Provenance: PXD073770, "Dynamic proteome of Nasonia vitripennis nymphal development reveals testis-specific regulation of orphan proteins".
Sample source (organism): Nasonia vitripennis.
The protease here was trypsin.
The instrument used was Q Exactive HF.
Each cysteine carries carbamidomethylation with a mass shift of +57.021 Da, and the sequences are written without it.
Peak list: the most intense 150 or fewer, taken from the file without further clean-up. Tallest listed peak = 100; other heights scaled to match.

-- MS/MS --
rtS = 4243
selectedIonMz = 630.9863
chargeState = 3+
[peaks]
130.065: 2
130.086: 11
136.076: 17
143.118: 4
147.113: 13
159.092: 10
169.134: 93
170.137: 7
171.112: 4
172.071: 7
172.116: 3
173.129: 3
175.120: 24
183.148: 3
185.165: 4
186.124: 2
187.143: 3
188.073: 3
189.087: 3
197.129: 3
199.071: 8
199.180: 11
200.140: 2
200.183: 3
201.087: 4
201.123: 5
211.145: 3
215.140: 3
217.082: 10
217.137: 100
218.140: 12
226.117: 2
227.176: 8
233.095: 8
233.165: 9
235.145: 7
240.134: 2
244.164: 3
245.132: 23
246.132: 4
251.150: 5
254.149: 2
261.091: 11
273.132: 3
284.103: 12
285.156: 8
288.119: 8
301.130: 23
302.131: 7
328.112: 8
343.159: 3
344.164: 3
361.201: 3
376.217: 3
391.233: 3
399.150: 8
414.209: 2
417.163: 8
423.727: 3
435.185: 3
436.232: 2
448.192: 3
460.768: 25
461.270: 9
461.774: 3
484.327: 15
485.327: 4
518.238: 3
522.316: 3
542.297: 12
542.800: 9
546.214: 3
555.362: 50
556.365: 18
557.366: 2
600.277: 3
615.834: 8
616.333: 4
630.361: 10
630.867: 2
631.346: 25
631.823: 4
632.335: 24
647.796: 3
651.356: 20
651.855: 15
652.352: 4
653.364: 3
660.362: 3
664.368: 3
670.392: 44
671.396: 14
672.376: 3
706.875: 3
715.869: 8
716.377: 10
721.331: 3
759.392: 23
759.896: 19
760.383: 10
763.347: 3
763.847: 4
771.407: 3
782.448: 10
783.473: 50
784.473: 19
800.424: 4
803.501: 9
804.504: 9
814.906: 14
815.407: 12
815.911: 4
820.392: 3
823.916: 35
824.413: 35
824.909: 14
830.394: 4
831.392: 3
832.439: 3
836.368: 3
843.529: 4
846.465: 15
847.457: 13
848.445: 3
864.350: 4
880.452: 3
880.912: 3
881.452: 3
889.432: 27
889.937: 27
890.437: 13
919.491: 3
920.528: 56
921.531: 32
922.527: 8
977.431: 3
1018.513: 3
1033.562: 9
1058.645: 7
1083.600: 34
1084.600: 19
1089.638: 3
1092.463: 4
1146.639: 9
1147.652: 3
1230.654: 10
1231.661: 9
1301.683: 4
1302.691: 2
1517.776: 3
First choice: IMESEAFYHLDAPVIR
Confidence: confident
PTMs: none
Monoisotopic mass: 1889.9346 Da
Error: +1.3 ppm
Matched intensity: 72%
Bonds covered: 13 of 15
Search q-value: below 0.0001
Protein match: Pyruvate dehydrogenase E1 component subunit beta (A0A7M7G6J2)
Order not fixed by the main ion series: P13-I15
Peak assignments: 136.076: imm. Y; 169.134: int PV-CO; 170.137: int PV-CO iso1; 175.120: y1; 189.087: int ES-CO; 197.129: int PV; 199.071: int ES-H2O; 201.087: int EA; 217.082: int ES; 217.137: a2; 218.140: a2 iso1; 233.095: int ME-CO; 245.132: b2; 246.132: b2 iso1; 251.150: int HL; 261.091: int ME; 273.132: int YH-CO; 288.119: int SEA; 301.130: int YH; 302.131: int YH iso1; 417.163: int ESEA; 435.185: int SEAF; 460.768: y8^2; 461.270: y8^2 iso1; 461.774: y8^2 iso2; 484.327: y4; 485.327: y4 iso1; 542.297: y9^2; 542.800: y9^2 iso1; 555.362: y5; 556.365: y5 iso1; 557.366: y5 iso2; 615.834: y10^2; 616.333: y10^2 iso1; 651.356: y11^2; 651.855: y11^2 iso1; 652.352: y11^2 iso2; 653.364: y6-NH3; 670.392: y6; 671.396: y6 iso1; 706.875: y12-H2O^2; 715.869: y12^2; 716.377: y12^2 iso1; 759.392: y13^2; 759.896: y13^2 iso1; 783.473: y7; 784.473: y7 iso1; 814.906: y14-H2O^2; 815.407: y14-H2O^2 iso1; 815.911: y14-H2O^2 iso2; 823.916: y14^2; 824.413: y14^2 iso1; 824.909: y14^2 iso2; 880.912: y15-NH3^2; 889.432: y15^2; 889.937: y15^2 iso1; 890.437: y15^2 iso2; 920.528: y8; 921.531: y8 iso1; 922.527: y8 iso2; 1083.600: y9; 1084.600: y9 iso1; 1230.654: y10; 1231.661: y10 iso1; 1301.683: y11; 1302.691: y11 iso1; 1517.776: y13